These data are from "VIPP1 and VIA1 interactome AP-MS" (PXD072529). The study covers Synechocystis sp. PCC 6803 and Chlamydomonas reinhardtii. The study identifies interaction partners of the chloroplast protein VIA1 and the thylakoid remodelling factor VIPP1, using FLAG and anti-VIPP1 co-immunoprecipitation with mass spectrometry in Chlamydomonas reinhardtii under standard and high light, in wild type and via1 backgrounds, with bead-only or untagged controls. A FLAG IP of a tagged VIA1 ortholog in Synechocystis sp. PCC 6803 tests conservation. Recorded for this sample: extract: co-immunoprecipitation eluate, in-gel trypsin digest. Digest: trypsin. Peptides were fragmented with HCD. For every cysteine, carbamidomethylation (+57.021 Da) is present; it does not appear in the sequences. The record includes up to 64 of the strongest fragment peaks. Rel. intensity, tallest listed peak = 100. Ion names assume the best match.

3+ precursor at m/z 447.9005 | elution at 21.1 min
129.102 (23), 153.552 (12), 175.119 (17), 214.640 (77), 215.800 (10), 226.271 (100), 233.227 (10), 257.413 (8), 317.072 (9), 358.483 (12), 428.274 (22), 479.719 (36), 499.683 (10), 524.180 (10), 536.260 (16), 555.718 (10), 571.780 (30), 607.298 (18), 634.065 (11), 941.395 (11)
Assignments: [(175.12, "y1 +R"), (428.27, "y3 +PR"), (214.64, "y3^2"), (479.72, "y9^2"), (536.26, "y10^2 +I"), (571.78, "y11^2 +A"), (607.30, "y12^2 +A")]
Possible identities: {"KAAIGGGEDDPRR": "firm, 99%"}
Modifications: none | Precursor mass error: -0.0 ppm | Matched intensity: 48% | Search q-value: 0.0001 | Source protein: Uncharacterized protein (CHLRE_12g497350v5, A0A2K3D3G3) | Protein positions: 115-127 | Organism: Chlamydomonas reinhardtii | Order taken from the database: G5-D10, P11-R12